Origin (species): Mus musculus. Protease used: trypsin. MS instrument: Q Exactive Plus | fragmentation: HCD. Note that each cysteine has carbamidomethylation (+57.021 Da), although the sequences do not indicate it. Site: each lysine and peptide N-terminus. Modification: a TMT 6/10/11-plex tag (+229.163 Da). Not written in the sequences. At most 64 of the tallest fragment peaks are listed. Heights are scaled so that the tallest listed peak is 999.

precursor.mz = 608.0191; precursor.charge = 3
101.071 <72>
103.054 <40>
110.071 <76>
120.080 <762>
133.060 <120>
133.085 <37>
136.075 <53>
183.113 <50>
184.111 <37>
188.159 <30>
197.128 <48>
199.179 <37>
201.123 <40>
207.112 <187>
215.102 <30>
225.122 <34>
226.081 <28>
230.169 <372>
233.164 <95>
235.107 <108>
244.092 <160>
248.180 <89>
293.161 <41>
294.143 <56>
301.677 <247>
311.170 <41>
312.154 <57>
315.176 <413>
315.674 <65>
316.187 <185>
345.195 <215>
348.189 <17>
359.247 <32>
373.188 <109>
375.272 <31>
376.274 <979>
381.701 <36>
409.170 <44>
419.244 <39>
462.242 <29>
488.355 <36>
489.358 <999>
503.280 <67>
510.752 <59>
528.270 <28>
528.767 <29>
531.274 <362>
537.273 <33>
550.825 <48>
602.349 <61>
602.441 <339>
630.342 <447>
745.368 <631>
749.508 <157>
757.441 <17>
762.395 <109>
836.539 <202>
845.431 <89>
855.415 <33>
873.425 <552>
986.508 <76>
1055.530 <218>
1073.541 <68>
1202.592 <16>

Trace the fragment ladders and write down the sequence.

Precursor m/z 608.0191 at 3+ works out to 1821.035 Da neutral mass.

Take water plus a proton (19.018) as the start and read the y series from the C-terminus:
y1 376.274: +357.256 = K(+229.16)
y2 489.358: +113.084 = L/I
y3 602.441: +113.083 = L/I
y4 749.508: +147.067 = F
y5 836.539: +87.031 = S
From the final y ion to the full peptide (MH+): 985.50 = an unresolved gap

b fragments, read from the N-terminus, starting with one proton (1.007):
b1 345.195: +344.188 = D with the terminal +229.16
b2 531.274: +186.079 = W
b3 630.342: +99.068 = V
b4 745.368: +115.026 = D
b5 873.425: +128.057 = Q
b6 986.508: +113.083 = L/I
b7 1073.541: +87.033 = S

The peptide comes out as DWVDQISFLLK, calculated mass 1821.044 Da. Note that the steps do not separate L from I.

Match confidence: 99%
Fragment assignments: 101.07 -> Q immonium, 120.08 -> F immonium, 183.11 -> internal IS-H2O, 201.12 -> internal IS, 207.11 -> internal SF-CO, 215.10 -> internal VD, 230.17 -> tag ion, 235.11 -> internal SF, 244.09 -> internal DQ, 345.20 -> b1, 348.19 -> internal ISF, 359.25 -> y1-NH3, 376.27 -> y1, 489.36 -> y2, 503.28 -> a2, 531.27 -> b2, 602.35 -> precursor-NH3^3, 602.44 -> y3, 630.34 -> b3, 745.37 -> b4, 749.51 -> y4, 836.54 -> y5, 845.43 -> a5, 855.42 -> b5-H2O, 873.43 -> b5, 986.51 -> b6, 1055.53 -> b7-H2O, 1073.54 -> b7, 1202.59 -> b8-H2O